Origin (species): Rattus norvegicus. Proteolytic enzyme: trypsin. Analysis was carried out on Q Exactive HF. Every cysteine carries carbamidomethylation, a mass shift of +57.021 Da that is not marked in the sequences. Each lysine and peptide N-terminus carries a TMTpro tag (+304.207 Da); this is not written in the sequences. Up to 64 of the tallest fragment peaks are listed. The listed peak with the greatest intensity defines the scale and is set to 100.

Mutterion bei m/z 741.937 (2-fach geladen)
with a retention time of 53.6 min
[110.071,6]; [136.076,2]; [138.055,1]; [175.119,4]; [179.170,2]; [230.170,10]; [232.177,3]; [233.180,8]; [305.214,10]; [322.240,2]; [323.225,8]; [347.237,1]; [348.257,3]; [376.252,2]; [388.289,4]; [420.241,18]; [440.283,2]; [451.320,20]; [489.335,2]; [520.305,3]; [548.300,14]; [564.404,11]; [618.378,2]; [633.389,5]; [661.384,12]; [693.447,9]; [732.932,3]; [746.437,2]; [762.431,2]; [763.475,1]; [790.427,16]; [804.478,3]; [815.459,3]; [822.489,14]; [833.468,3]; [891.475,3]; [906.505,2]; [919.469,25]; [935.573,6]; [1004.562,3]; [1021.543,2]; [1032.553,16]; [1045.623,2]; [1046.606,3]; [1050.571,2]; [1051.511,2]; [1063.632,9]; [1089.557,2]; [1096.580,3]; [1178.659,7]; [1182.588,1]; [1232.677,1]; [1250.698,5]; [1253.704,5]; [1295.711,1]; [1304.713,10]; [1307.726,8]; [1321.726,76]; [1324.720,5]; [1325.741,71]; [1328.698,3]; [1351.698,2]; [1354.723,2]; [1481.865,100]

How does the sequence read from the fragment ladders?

The precursor appears at m/z 741.937 with charge 2+; its neutral mass is 1481.859 Da.

y series, C-terminal end first, starting from the mass of water plus a proton (19.018):
y1 451.320: +432.302 = K(+304.21)
y2 564.404: +113.084 = L/I
y3 693.447: +129.043 = E
y4 822.489: +129.042 = E
y5 935.573: +113.084 = L/I
y6 1063.632: +128.059 = Q
Remaining mass between the last y ion and MH+: 419.23 = D with the terminal +304.21

Here is the b series, read from the N-terminus and starting from a proton (1.007):
b1 420.241: +419.234 = D with the terminal +304.21
b2 548.300: +128.059 = Q
b3 661.384: +113.084 = L/I
b4 790.427: +129.043 = E
b5 919.469: +129.042 = E
b6 1032.553: +113.084 = L/I
Last b ion to MH+ minus water: 432.30 = K(+304.21)

Match = DQIEELK, mass (calc.) = 1481.859 Da. The steps do not tell L from I, so the letters chosen there are not shown by the ladders.

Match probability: 99%
Interpreted peaks:
tag ion: 305.214
b1: 420.241
y1: 451.320
a2: 520.305
b2: 548.300
y2: 564.404
a3: 633.389
b3: 661.384
y3: 693.447
parent-18(2+): 732.932
a4: 762.431
b4: 790.427
y4-18: 804.478
y4: 822.489
a5: 891.475
b5: 919.469
y5: 935.573
a6: 1004.562
b6: 1032.553
y6-18: 1045.623
y6-17: 1046.606
y6: 1063.632